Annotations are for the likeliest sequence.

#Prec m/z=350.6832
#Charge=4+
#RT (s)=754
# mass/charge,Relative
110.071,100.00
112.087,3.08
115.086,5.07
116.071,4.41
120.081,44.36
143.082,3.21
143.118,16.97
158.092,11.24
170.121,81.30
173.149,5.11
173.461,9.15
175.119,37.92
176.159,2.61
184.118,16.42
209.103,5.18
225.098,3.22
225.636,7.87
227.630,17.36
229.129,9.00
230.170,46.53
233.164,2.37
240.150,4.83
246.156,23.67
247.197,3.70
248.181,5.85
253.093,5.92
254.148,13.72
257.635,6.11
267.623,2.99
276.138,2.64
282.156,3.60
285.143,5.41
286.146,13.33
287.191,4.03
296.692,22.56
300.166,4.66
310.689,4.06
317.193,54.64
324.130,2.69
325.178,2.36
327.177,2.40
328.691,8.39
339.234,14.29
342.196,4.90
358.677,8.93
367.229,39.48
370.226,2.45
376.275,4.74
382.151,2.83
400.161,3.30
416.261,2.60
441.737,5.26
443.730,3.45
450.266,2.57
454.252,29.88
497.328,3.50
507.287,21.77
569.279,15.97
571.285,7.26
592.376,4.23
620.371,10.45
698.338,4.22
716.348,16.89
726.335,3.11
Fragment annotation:
175.119,y1
246.156,y2
317.193,y3
454.252,y4
227.630,y4²⁺
569.279,y5
285.143,y5²⁺
716.348,y6
358.677,y6²⁺
443.730,y8²⁺
367.229,b1
184.118,b1²⁺
257.635,b2²⁺
571.285,b3
286.146,b3²⁺
158.092,y1-NH3
229.129,y2-NH3
300.166,y3-NH3
276.138,y5-H2O²⁺
698.338,y6-H2O
450.266,b2-CH4SO
507.287,b3-CH4SO
620.371,b4-CH4SO
339.234,a1
115.086,internal AA-CO
143.082,internal AA
209.103,internal HA
225.098,internal DH-CO
253.093,internal DH
324.130,internal DHA
400.161,internal FDH
110.071,imm(H)
112.087,imm(R-NH3)
120.081,imm(F)
230.170,intact tag
Call: [+229.1629]-HM[+15.9949]GLFDHAAR, secure
Formula: C58[13C]4H95N18[15N]O16S
Bonds covered: 9 of 9
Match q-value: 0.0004
Protein match: Isocitrate dehydrogenase [NAD] subunit alpha, mitochondrial (IDH3A, P50213)
Observed mass: 1398.704 Da
Stretches of unproven order: none

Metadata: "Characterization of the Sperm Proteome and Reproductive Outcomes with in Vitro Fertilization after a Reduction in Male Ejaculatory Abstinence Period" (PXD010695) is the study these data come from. The sample analysed here came from Homo sapiens. The sample: material: sperm from semen; clinical group: normal. Peptides were generated by digestion with trypsin. The mass spectrometer used was Orbitrap Fusion, with HCD as the fragmentation method.